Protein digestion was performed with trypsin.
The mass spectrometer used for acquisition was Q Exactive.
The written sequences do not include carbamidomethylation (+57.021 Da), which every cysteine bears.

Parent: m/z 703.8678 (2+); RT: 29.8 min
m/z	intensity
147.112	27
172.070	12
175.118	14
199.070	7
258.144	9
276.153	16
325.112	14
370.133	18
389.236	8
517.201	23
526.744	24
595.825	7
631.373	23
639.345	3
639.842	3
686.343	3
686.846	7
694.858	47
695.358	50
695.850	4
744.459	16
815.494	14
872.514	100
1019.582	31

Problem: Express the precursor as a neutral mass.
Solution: 1405.721 Da, found by subtracting 1.00728 from the m/z and multiplying the difference by 2.

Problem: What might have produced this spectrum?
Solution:
#1 ESGNFGAINKLEK [99%]

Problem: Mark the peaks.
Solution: y1 147.112, GN internal 172.070, b2-H2O 199.070, y2-H2O 258.144, y2 276.153, b4-H2O 370.133, y3 389.236, b5-H2O 517.201, y11++ 595.825, y5 631.373, y12++ 639.345, y12++ 13C 639.842, precursor-H2O++ 694.858, precursor-H2O++ 13C 695.358, y6 744.459, y7 815.494, y8 872.514, y9 1019.582

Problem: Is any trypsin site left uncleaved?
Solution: 1 altogether: after K10.

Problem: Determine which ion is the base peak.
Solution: The peak at m/z 872.514 is y8: the last 8 residues (GAINKLEK), charge 1+.

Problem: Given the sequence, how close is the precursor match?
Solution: Computed m/z 703.8673, giving +0.6 ppm error.

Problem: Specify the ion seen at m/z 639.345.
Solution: At m/z 639.345: y12++, corresponding to the last 12 residues (SGNFGAINKLEK), charge 2+.